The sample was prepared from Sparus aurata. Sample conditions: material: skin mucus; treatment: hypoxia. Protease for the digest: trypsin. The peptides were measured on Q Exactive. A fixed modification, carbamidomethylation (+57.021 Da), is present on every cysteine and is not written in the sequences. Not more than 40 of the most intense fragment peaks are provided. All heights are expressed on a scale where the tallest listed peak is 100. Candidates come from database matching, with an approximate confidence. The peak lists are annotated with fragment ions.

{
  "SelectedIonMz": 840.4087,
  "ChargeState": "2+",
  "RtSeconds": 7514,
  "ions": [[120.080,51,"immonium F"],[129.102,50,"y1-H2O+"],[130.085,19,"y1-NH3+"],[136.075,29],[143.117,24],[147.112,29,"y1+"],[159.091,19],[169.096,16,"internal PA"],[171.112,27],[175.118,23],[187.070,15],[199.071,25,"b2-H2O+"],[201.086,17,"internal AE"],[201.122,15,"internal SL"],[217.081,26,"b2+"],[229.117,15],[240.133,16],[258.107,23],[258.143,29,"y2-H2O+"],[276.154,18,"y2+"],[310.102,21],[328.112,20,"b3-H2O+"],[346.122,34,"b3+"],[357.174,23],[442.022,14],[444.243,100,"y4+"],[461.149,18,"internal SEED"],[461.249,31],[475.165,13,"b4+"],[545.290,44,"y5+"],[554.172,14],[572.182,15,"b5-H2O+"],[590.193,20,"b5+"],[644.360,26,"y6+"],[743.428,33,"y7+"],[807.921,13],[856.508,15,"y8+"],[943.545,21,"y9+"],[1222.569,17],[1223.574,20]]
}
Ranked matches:
  [+42.0106]-SSEEDFSLVVTPAEK - 0.90
Precursor mass error: +5.4 ppm; Intensity explained: 65%; Backbone bonds with an ion: 12 of 14; Protein: Interferon-induced protein 35 (IFI35, A0A671X926); Precursor neutral mass: 1678.803 Da; Order taken from the database: S1-S2, P12-A13